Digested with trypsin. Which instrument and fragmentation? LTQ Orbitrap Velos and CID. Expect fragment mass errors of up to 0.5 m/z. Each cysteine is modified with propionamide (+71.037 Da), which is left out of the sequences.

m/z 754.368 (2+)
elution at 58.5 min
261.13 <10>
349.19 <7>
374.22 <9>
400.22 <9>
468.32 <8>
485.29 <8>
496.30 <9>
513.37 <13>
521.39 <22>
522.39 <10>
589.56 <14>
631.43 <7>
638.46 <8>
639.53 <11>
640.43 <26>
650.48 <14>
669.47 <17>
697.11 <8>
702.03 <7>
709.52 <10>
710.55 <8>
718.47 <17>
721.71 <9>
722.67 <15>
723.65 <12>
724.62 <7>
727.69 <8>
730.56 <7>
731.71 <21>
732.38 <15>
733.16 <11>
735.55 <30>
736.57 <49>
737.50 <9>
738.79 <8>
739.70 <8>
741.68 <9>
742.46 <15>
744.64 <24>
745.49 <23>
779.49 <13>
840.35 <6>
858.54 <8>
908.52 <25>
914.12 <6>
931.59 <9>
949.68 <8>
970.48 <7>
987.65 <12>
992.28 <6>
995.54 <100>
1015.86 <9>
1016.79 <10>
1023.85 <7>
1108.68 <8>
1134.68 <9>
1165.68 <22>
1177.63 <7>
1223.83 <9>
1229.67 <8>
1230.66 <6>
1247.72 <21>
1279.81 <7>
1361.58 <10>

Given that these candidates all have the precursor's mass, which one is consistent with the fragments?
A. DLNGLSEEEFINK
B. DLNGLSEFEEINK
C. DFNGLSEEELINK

Option: A; peptide: DLNGLSEEEFINK.

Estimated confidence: secure, 99%
Identified fragments:
  261.13 y(2)
  374.22 y(3)
  521.39 y(4)
  650.48 y(5)
  779.49 y(6)
  908.52 y(7)
  995.54 y(8)
  1108.68 y(9)
  1165.68 y(10)
  1279.81 y(11)
  640.43 y(11)(2+)
  697.11 y(12)(2+)
  400.22 b(4)
  513.37 b(5)
  858.54 b(8)
  987.65 b(9)
  1134.68 b(10)
  1247.72 b(11)
  1361.58 b(12)
  631.43 y(11)-H2O(2+)
  496.30 b(5)-NH3
  840.35 b(8)-H2O
  970.48 b(9)-NH3
  1229.67 b(11)-H2O
  485.29 a(5)
  522.39 y(4) iso1